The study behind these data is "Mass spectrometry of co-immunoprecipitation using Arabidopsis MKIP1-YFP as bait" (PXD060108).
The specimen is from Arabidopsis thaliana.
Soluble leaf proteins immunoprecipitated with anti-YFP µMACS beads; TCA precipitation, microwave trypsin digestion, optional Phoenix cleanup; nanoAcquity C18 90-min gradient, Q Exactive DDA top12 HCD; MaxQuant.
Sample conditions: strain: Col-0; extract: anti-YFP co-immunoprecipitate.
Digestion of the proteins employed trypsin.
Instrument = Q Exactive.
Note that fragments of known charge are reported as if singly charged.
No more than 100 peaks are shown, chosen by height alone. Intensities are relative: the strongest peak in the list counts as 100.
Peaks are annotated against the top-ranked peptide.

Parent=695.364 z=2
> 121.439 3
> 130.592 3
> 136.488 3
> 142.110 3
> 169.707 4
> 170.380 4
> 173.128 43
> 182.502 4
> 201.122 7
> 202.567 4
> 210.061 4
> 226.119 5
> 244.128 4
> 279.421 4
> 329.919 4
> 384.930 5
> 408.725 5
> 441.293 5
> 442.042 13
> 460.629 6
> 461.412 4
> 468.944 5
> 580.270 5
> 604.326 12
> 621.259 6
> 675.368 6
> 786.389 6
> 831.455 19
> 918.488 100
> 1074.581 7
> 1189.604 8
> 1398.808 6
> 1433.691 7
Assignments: y5+ 604.326, y6+ +A 675.368, y8+ +GV 831.455, y9+ +S 918.488, y11+ +GV 1074.581, y12+ +D 1189.604, b2+ +SL 201.122, b9+ 786.389, a2+ 173.128, int. GVS-H2O 226.119, int. GVS 244.128
Match: SLDGVSGVASEIQK
Est. probability: 0.90
Also possible: none close
PTMs: none
Molecular formula: C58H100N16O23
Matched intensity: 67%
Backbone bonds with an ion: 6 of 13
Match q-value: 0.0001
Neutral mass: 1388.713 Da